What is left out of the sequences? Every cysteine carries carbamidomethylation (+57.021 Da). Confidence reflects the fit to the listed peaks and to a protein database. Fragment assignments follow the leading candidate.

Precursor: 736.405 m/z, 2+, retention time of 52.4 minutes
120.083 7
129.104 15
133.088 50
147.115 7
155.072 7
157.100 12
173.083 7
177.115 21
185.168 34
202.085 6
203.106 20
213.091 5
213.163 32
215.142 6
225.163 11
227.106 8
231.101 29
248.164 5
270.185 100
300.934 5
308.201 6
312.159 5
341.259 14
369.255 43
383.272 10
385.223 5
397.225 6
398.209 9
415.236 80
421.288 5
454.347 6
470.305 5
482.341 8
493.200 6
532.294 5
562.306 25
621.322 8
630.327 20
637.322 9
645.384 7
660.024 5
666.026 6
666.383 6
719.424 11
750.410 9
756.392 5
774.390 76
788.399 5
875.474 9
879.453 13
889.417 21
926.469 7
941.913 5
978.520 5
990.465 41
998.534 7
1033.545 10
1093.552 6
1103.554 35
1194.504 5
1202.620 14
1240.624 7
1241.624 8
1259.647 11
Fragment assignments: 147.115 -> y(1) +K, 415.236 -> y(4) +PGN, 562.306 -> y(5) +F, 774.390 -> y(7) +PD, 889.417 -> y(8) +D, 990.465 -> y(9) +T, 1103.554 -> y(10) +L, 1202.620 -> y(11) +V, 157.100 -> b(2) +GV, 270.185 -> b(3) +I, 369.255 -> b(4) +V, 482.341 -> b(5) +L, 397.225 -> y(4)-H2O, 398.209 -> y(4)-NH3, 129.104 -> a(2), 341.259 -> a(4), 454.347 -> a(5), 185.168 -> internal VI-CO, 213.091 -> internal DP, 213.163 -> internal VI, 215.142 -> internal LT, 120.083 -> F immonium
Putative peptide: GVIVLTDPDFPGNK
Confidence in the match: 99%
Elemental formula: C67H106N16O21
Calculated monoisotopic mass: 1470.7718 Da
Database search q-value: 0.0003
Species: Brochothrix thermosphacta
Residues the ladder does not order: G1-V2, P8-D9, P11-N13
Probable second peptide in the scan: TEFDVELTSAGSSK (2+), giving 231.101 -> b(2), 493.200 -> b(4), 637.322 -> y(7), 750.410 -> y(8), 879.453 -> y(9), 978.520 -> y(10), 1093.552 -> y(11), 1240.624 -> y(12)

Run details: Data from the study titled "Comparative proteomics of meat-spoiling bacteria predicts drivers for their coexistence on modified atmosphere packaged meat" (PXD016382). Cleavage enzyme: trypsin. Fragment spectra were generated by HCD and measured on Q Exactive HF-X.